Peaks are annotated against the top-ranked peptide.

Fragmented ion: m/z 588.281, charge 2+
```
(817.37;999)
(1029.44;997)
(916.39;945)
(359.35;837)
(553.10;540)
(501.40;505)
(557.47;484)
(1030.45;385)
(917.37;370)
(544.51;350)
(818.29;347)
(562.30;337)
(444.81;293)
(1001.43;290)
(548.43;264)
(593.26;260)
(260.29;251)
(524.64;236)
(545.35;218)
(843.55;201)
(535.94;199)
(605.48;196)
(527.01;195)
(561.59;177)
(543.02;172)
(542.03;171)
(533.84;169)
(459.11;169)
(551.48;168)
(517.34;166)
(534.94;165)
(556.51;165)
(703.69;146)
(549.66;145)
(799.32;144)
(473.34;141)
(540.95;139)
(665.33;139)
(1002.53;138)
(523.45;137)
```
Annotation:
y3+	359.35
b9+	1001.43
y4-H2O+	501.40
b7-H2O+	799.32
a4+	459.11
y7+ or b7+	817.37
b9+ isotope	1002.53
Ranked matches:
#1 ENDQIGC(+57.02)ALR (very low, 35%)
Neutral mass: 1174.547 Da

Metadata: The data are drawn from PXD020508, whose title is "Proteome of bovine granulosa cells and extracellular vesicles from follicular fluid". Species sampled: Bos taurus. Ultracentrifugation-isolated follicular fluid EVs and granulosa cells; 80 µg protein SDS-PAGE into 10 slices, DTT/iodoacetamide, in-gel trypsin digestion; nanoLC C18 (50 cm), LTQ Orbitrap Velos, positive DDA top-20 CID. Sample conditions: material: granulosa cells; setting: small antral follicles 3-6 mm; extract: SDS-PAGE 10 bands, in-gel trypsin digest. The peptides come from proteins digested with trypsin. Mass spectrometer used: LTQ Orbitrap Velos. Fragment masses are of low resolution, good to about 0.5 m/z.